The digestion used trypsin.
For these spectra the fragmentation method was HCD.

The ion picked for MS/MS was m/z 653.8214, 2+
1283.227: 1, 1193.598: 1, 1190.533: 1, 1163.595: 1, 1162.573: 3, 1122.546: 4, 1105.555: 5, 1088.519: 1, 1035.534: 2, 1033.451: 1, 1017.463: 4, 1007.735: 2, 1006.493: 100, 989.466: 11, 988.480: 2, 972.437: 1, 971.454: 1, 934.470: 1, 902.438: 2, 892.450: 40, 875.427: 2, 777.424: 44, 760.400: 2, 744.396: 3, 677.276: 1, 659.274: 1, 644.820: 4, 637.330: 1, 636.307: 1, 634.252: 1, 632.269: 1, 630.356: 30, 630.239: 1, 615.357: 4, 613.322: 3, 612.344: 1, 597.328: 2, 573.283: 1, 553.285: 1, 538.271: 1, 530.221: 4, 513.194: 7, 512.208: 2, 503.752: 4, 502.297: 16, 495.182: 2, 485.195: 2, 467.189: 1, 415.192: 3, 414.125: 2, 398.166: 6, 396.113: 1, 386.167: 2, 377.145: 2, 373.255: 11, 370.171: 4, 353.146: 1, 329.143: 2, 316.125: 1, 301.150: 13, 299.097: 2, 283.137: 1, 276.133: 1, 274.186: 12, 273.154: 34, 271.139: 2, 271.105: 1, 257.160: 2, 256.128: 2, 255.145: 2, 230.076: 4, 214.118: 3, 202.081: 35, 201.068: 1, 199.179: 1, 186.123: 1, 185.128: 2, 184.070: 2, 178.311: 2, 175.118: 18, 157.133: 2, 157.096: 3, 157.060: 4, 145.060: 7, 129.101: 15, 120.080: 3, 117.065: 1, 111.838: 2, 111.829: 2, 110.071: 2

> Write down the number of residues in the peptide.
The peptide is 12 residues long.

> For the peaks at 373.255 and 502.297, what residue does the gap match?
That is a gap of 129.042, so it matches glutamate (E) (residue mass 129.043).

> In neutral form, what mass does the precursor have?
Take the m/z, subtract 1.00728, multiply what remains by 2, and you get 1305.628 Da.

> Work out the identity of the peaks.
- y1 +R, 175.118
- y2 +V, 274.186
- y3 +V, 373.255
- y4 +E, 502.297
- y5 +Q, 630.356
- y6 +F, 777.424
- y7 +D, 892.450
- y8 +N, 1006.493
- y8 2+, 503.752
- y9 +V, 1105.555
- y9 2+, 553.285
- y10 +G, 1162.573
- b2 +SG, 145.060
- b3 +G, 202.081
- b4 +V, 301.150
- b5 +N, 415.192
- b6 +D, 530.221
- b7 +F, 677.276
- b10 +QEV, 1033.451
- y2-NH3, 257.160
- y5-H2O, 612.344
- y5-NH3, 613.322
- y6-NH3, 760.400
- y7-NH3, 875.427
- y8-H2O, 988.480
- y8-NH3, 989.466
- y9-NH3, 1088.519
- y10-NH3 2+, 573.283
- b3-H2O, 184.070
- b4-H2O, 283.137
- b5-NH3, 398.166
- b6-H2O, 512.208
- b6-NH3, 513.194
- b7-H2O, 659.274
- a2, 117.065
- a4, 273.154
- parent-H2O 2+, 644.820
- int. GV-CO, 129.101
- int. GV, 157.096
- int. VN-CO, 186.123
- int. VN, 214.118
- int. ND, 230.076
- int. GVN, 271.139
- int. FQ, 276.133
- int. VND, 329.143
- int. NDF, 377.145
- int. GVND, 386.167
- imm(F), 120.080

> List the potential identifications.
1) SGGVNDFQEVVR, very high, 99%